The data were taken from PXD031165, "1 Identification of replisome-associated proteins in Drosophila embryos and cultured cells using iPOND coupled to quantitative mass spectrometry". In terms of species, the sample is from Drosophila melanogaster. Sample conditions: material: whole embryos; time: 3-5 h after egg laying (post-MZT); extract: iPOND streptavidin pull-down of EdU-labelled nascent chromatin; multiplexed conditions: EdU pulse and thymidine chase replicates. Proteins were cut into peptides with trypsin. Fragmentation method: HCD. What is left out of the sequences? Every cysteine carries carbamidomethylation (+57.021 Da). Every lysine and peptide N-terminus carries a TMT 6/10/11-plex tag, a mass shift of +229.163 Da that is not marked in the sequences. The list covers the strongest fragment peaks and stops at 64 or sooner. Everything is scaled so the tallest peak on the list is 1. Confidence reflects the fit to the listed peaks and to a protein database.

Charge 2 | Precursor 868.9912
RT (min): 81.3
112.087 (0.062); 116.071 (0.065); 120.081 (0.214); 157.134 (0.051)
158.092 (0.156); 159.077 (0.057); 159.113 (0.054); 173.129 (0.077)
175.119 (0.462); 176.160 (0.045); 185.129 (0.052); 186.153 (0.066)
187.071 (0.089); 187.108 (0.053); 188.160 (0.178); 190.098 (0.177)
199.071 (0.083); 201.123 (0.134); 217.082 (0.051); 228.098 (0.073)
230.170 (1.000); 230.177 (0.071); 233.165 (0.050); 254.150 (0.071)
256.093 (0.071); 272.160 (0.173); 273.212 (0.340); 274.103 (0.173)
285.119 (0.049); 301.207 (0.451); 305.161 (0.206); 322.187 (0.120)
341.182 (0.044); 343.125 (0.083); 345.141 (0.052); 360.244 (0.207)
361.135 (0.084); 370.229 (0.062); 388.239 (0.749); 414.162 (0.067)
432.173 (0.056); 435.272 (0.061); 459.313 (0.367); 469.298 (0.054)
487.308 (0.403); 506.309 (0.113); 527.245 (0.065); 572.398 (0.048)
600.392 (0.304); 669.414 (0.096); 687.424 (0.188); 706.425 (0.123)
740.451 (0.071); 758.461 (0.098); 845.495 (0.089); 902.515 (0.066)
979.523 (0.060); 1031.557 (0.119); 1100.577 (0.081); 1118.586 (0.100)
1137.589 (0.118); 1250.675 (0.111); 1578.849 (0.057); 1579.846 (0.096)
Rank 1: ASVISASGESIAIFR
Assignment confidence: confident
Molecular formula: C74[13C]4H130N19[15N]O24
Calculated mass: 1735.9671 Da
Error: +0.4 ppm
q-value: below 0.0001
Protein match: FACT complex subunit Ssrp1 (Ssrp, Q05344)
Protein positions: 189-203
Neutral mass: 1735.968 Da
Peak identities: 175.119 = y1, 322.187 = y2, 435.272 = y3, 506.309 = y4, 706.425 = y6, 979.523 = y9, 1137.589 = y11, 1250.675 = y12, 301.207 = b1, 388.239 = b2, 487.308 = b3, 600.392 = b4, 687.424 = b5, 758.461 = b6, 845.495 = b7, 902.515 = b8, 1031.557 = b9, 1118.586 = b10, 158.092 = y1-NH3, 305.161 = y2-NH3, 370.229 = b2-H2O, 469.298 = b3-H2O, 669.414 = b5-H2O, 740.451 = b6-H2O, 1100.577 = b10-H2O, 273.212 = a1, 360.244 = a2, 459.313 = a3, 572.398 = a4, 157.134 = IA-CO internal, 159.077 = SA internal, 159.113 = SV-CO internal, 173.129 = IS-CO internal, 185.129 = IA internal, 187.071 = GE internal, 187.108 = SV internal, 199.071 = ES-H2O internal, 201.123 = IS internal, 217.082 = ES internal, 254.150 = ISA-H2O internal, 256.093 = SGE-H2O internal, 272.160 = ISA internal, 274.103 = SGE internal, 345.141 = ASGE internal, 361.135 = SGES internal, 112.087 = imm R-NH3, 120.081 = imm F, 230.170 = whole tag